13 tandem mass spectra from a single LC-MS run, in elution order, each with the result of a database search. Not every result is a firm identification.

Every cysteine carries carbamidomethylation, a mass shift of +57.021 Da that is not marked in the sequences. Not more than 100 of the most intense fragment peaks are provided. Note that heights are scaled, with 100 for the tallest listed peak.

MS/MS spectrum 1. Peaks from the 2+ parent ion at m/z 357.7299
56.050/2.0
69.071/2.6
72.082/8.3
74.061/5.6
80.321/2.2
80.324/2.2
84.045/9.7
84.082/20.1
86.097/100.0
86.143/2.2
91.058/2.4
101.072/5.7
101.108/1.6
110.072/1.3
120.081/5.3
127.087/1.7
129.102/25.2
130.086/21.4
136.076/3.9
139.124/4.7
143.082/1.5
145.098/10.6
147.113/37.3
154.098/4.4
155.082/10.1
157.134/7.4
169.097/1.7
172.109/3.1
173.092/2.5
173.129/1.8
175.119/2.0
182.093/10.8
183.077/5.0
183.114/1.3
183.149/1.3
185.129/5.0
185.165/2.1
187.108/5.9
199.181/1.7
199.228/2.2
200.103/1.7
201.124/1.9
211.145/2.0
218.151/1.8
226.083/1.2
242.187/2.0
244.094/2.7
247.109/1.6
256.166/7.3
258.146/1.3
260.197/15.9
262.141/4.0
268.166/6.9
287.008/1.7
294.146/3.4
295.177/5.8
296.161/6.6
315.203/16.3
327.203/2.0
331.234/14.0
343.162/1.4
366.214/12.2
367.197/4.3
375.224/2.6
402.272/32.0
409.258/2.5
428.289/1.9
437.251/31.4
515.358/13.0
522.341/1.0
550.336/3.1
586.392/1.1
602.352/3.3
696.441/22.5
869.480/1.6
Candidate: QAIAALK
Chance of being right: 99%
Lower-ranked matches: none close
Bonds covered: 6 of 6
Fragment matches: 84.045 (imm(Q-NH3)) | 84.082 (imm(K-NH3)) | 86.097 (imm(L/I)) | 101.072 (a1+) | 101.108 (imm(K)) | 129.102 (y1-H2O+) | 130.086 (y1-NH3+) | 143.082 (internal AA) | 147.113 (y1+) | 157.134 (internal AI-CO) | 172.109 (a2+) | 182.093 (b2-H2O+) | 183.077 (b2-NH3+) | 185.129 (internal AI) | 200.103 (b2+) | 242.187 (y2-H2O+) | 256.166 (internal AIA) | 260.197 (y2+) | 295.177 (b3-H2O+) | 296.161 (b3-NH3+) | 327.203 (internal AIAA) | 331.234 (y3+) | 366.214 (b4-H2O+) | 367.197 (b4-NH3+) | 402.272 (y4+) | 437.251 (b5-H2O+) | 515.358 (y5+) | 550.336 (b6-H2O+) | 586.392 (y6+)

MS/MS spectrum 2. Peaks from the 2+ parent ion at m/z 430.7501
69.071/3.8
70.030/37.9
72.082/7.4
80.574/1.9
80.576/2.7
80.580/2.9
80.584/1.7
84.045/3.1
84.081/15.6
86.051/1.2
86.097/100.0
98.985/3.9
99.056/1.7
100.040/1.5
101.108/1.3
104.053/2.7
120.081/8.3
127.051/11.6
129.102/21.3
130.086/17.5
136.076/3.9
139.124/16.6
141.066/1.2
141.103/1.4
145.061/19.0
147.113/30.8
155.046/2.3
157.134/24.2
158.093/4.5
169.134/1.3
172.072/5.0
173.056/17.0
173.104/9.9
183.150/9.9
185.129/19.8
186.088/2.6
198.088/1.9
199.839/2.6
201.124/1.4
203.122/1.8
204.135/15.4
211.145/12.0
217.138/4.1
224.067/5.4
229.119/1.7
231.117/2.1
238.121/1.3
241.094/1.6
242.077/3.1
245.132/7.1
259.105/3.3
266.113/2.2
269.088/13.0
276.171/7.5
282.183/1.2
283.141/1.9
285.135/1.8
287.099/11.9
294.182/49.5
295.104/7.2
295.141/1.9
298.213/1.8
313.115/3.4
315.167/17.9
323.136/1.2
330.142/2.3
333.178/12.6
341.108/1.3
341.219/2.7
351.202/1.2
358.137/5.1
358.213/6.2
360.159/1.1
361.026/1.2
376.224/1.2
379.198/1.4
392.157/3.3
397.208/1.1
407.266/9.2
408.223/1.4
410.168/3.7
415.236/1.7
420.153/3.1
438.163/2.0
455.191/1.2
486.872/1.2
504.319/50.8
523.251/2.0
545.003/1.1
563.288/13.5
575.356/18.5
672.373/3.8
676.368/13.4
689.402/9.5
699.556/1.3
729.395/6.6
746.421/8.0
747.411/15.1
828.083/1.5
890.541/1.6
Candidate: no confident match

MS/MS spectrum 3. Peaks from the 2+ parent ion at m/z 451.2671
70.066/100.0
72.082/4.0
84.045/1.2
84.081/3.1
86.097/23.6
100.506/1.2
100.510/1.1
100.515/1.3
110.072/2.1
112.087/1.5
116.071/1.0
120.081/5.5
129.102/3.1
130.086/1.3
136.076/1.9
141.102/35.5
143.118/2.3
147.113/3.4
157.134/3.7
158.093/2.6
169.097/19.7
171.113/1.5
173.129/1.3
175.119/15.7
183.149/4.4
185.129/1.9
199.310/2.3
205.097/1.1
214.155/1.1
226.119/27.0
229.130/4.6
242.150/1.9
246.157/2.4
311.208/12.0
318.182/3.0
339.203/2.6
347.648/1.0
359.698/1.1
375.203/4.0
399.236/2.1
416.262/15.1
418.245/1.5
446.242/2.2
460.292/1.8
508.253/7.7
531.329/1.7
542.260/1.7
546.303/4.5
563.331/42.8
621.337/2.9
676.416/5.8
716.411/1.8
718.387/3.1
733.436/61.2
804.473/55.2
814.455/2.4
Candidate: PAGIFGIAR
Chance of being right: 90%
Lower-ranked matches: none close
Bonds covered: 7 of 8
Fragment matches: 70.066 (imm(P)) | 86.097 (imm(L/I)) | 112.087 (imm(R-NH3)) | 120.081 (imm(F)) | 141.102 (a2+) | 143.118 (internal GI-CO) | 157.134 (internal IA-CO) | 158.093 (y1-NH3+) | 169.097 (b2+) | 171.113 (internal GI) | 175.119 (y1+) | 185.129 (internal IA) | 205.097 (internal FG) | 226.119 (b3+) | 229.130 (y2-NH3+) | 242.150 (internal AGI) | 246.157 (y2+) | 311.208 (a4+) | 318.182 (internal GIF) | 339.203 (b4+) | 375.203 (internal GIFG) | 399.236 (y4-NH3+) | 416.262 (y4+) | 546.303 (y5-NH3+) | 563.331 (y5+) | 676.416 (y6+) | 716.411 (y7-NH3+) | 733.436 (y7+) | 804.473 (y8+)

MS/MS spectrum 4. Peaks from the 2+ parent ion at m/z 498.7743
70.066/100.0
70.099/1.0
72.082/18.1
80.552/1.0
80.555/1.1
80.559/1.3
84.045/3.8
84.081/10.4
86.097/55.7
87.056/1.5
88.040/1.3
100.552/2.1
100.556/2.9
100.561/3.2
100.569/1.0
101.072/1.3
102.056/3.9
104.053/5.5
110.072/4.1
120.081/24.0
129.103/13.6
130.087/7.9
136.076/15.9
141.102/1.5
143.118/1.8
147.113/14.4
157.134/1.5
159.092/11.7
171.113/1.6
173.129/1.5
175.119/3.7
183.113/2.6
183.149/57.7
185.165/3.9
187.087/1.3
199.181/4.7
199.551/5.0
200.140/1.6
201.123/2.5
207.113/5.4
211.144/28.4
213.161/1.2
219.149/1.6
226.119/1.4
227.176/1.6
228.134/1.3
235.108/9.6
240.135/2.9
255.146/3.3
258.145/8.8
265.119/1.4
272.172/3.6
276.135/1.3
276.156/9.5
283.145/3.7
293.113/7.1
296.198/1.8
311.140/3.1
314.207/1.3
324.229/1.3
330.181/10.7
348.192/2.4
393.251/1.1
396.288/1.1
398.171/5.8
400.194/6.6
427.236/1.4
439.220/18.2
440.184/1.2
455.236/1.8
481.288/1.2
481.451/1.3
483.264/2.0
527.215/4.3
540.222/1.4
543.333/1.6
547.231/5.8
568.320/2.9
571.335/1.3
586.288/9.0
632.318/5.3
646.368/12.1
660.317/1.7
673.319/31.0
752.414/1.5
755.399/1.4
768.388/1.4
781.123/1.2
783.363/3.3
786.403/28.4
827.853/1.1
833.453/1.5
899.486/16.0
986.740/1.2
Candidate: unassigned

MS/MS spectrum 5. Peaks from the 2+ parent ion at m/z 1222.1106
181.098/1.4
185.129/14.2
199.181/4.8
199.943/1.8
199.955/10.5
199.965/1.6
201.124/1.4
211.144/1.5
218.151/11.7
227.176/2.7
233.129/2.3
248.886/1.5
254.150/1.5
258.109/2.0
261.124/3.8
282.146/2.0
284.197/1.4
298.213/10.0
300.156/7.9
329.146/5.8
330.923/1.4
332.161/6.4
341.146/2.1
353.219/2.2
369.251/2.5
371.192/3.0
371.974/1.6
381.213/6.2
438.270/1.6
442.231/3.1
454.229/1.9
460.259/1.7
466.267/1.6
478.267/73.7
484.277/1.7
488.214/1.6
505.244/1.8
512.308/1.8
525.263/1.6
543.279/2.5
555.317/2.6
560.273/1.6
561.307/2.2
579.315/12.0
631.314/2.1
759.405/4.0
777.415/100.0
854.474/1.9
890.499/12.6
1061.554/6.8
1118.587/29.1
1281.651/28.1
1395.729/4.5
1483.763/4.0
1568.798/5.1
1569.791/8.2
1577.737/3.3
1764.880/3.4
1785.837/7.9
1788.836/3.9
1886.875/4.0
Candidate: unidentified

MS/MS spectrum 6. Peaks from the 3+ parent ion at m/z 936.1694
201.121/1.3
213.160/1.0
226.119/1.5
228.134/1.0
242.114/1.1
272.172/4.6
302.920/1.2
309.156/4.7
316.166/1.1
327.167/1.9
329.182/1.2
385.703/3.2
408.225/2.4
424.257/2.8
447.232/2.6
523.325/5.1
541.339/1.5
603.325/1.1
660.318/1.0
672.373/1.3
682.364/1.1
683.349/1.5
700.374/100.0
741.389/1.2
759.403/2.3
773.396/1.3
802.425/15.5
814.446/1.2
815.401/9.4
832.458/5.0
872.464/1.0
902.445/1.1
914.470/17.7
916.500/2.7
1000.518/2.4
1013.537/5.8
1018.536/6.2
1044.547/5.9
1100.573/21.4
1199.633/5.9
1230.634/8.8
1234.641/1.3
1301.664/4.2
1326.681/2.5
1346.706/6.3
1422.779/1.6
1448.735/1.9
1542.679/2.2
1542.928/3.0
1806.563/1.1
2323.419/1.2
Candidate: unassigned
Several fragments fit a peptide of similar m/z: TSAYFAWEIPLSIGCR [z=2] - 802.425 (y7+) | 1044.547 (y9+) | 1230.634 (y10+) | 1301.664 (y11+) | 1448.735 (y12+)

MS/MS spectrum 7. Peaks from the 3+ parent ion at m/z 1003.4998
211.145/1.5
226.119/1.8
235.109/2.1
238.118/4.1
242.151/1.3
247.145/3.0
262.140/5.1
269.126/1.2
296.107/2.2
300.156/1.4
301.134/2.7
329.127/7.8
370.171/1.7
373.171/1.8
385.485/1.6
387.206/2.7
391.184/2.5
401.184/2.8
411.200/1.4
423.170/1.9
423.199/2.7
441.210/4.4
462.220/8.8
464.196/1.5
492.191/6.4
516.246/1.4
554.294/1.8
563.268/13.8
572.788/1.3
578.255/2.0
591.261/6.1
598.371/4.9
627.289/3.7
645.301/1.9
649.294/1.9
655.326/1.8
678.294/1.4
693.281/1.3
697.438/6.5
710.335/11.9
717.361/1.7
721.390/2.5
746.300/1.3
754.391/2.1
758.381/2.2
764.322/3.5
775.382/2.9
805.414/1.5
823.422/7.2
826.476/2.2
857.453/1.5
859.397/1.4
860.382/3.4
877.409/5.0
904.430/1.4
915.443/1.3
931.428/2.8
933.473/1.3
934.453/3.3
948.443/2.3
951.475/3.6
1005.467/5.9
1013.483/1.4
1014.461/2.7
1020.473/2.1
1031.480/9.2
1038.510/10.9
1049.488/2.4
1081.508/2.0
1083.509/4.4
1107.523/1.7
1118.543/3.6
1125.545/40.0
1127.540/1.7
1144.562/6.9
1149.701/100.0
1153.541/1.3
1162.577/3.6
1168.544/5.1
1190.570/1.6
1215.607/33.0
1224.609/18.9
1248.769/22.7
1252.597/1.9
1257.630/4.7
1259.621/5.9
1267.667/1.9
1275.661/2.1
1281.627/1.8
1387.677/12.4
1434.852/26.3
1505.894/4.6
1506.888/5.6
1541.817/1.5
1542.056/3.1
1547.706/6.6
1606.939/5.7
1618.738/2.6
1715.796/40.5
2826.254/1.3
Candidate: unidentified
Several fragments fit a peptide of similar m/z: ISAGATAWVPLIEVPNLVR [z=2] - 598.371 (y5+) | 697.438 (y6+) | 758.381 (b8+) | 826.476 (y7+) | 857.453 (b9+) | 1149.701 (y10+) | 1248.769 (y11+) | 1434.852 (y12+) | 1606.939 (y14+)

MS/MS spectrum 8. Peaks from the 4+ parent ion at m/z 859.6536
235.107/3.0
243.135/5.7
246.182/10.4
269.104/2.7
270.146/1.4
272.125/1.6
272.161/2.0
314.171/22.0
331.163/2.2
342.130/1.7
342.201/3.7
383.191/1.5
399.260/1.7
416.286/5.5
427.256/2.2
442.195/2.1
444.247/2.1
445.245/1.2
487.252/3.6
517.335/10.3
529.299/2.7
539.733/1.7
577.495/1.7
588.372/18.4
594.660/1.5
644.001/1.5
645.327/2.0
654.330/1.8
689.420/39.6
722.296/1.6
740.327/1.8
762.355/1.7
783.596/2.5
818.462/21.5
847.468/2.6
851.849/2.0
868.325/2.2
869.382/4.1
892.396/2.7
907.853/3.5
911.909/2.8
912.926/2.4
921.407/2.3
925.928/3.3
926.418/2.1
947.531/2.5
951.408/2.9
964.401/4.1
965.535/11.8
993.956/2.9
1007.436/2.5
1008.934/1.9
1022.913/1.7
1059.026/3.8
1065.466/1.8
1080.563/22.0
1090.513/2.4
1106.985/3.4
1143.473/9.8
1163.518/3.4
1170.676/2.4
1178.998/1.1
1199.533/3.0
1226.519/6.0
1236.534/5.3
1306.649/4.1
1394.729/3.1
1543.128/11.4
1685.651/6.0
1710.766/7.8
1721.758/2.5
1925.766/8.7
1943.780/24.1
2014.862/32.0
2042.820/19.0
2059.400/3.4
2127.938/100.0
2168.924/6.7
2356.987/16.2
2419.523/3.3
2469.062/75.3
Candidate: no confident match

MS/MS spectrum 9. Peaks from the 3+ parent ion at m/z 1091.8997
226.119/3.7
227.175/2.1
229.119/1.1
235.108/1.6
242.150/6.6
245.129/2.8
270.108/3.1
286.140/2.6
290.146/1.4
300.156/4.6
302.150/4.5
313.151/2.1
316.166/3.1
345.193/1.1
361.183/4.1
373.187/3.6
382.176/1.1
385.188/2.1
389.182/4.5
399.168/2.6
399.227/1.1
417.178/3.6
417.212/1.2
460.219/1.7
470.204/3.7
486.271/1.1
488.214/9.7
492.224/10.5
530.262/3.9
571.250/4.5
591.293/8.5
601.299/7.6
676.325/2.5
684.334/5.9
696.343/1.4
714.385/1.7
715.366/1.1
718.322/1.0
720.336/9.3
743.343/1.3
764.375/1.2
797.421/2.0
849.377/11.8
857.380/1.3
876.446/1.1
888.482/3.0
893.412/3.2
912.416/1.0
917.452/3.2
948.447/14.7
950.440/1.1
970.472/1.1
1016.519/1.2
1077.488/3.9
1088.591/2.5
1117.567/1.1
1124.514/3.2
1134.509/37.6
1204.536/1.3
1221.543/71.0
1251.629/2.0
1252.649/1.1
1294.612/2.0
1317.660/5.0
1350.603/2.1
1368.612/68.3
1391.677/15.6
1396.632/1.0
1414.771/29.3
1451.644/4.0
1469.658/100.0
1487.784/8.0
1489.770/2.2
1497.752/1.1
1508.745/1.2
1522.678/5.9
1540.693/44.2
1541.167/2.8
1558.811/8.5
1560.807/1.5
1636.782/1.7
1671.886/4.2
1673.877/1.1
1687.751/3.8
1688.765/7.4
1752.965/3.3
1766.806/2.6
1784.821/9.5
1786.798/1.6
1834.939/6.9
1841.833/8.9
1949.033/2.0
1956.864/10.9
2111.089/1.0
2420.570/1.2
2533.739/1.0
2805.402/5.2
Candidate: AVALDPQSYFAYIYLAGINDSLGNKEEAIK
Chance of being right: 90%
Lower-ranked matches: none close
Bonds covered: 9 of 29
Fragment matches: 242.150 (b3+) | 888.482 (y8+) | 1088.591 (y10+) | 1317.660 (y12+) | 1487.784 (y14+) | 1558.811 (y15+) | 1671.886 (y16+) | 1834.939 (y17+) | 2111.089 (y19+)
Likely interfering peptide: IIDGPFATFSGEVEEVMADR [z=2] - 227.175 (b2+) | 290.146 (y2+) | 361.183 (y3+) | 492.224 (y4+) | 591.293 (y5+) | 720.336 (y6+) | 849.377 (y7+) | 948.447 (y8+) | 1077.488 (y9+) | 1134.509 (y10+) | 1221.543 (y11+) | 1368.612 (y12+) | 1469.658 (y13+) | 1540.693 (y14+) | 1687.751 (y15+) | 1784.821 (y16+) | 1841.833 (y17+) | 1956.864 (y18+)

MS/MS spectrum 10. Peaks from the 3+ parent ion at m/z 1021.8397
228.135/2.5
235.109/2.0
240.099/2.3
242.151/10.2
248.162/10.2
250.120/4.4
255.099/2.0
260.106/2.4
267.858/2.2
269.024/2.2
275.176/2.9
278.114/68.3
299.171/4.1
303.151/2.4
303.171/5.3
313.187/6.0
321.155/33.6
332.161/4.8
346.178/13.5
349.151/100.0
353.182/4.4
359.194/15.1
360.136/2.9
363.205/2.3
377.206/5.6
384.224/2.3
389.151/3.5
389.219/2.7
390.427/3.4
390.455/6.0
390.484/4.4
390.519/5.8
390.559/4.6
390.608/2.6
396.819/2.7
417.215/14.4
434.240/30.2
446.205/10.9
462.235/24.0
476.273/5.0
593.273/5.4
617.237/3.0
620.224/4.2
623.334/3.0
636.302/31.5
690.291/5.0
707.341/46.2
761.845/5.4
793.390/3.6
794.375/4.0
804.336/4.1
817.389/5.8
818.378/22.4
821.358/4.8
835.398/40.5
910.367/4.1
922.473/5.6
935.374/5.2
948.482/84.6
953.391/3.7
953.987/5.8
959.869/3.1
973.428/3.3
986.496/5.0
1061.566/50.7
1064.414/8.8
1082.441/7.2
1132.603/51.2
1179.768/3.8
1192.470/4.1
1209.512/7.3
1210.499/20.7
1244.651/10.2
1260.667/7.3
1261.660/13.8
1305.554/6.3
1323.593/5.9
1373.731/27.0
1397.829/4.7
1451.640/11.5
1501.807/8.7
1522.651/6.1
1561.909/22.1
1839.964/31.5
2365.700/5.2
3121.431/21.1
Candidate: not identified

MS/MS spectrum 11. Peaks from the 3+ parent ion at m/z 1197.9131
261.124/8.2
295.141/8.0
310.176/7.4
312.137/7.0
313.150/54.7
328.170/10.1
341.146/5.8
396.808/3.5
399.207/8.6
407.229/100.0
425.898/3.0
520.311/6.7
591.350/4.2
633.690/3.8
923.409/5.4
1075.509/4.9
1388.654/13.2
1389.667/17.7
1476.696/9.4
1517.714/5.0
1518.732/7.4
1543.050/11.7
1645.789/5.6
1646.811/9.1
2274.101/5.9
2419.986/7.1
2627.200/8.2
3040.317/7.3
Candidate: no reliable match

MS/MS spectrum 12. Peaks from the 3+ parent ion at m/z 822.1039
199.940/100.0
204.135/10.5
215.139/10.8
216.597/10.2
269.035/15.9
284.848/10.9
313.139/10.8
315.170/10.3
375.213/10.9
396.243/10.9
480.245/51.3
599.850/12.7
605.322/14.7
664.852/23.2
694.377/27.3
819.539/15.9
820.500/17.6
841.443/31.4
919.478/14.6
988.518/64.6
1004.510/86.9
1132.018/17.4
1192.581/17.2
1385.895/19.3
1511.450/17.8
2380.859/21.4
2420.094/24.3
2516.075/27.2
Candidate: no peptide assigned

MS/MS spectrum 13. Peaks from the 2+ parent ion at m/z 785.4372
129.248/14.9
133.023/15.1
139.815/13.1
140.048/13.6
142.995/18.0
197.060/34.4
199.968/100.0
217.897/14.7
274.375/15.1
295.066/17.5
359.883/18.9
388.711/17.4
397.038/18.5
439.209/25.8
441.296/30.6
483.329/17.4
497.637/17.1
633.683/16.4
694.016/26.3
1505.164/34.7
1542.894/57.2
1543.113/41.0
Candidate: unknown

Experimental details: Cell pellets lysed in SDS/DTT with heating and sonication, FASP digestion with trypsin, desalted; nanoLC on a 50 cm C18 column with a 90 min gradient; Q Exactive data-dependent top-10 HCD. Sample details: organism: Treponema phagedenis; material: cell pellet. Digest: trypsin. Spectra were acquired on Q Exactive.